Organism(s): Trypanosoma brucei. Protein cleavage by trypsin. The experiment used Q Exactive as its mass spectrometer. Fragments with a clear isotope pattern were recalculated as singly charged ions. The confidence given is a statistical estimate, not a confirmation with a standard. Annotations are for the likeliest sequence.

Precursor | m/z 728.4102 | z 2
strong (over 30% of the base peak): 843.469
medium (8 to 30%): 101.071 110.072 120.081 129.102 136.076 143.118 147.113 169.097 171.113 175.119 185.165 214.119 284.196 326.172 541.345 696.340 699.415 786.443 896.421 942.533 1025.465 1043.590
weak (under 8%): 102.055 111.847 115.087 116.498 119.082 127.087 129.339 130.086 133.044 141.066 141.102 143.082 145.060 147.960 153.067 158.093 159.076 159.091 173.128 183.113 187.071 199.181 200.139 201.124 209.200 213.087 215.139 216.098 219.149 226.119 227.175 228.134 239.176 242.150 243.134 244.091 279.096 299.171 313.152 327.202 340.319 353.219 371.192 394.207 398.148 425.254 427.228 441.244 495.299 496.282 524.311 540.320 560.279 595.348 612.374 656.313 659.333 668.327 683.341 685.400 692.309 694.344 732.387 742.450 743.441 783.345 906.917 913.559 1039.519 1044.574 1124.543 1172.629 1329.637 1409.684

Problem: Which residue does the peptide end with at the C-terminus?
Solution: Arginine (R).

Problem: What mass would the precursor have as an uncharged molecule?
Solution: M = (m/z − 1.00728) × 2 = 1454.806 Da.

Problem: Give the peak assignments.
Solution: {"175.119": "y1 +R", "541.345": "y5", "699.415": "y7 +SA", "786.443": "y8 +S", "843.469": "y9 +G", "942.533": "y10 +V", "1043.590": "y11 +T", "1172.629": "y12 +E", "171.113": "b2 +AV", "284.196": "b3 +L", "158.093": "y1-NH3", "496.282": "b5-H2O", "595.348": "b6-H2O", "143.118": "a2", "226.119": "int. APG", "313.152": "int. SAPG", "102.055": "imm(E)"}

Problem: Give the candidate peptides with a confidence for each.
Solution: AVLETVGSSAPGIVR, confident, 99%

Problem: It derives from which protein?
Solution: RNA polymerase-associated protein CTR9 (Tb03.3K10.260, Q57V64), residues 141 to 155.

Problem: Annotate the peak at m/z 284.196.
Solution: The ion b3 gives the peak at m/z 284.196; it corresponds to the first 3 residues (AVL), charge 1+.

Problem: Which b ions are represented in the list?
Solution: b2 and b3.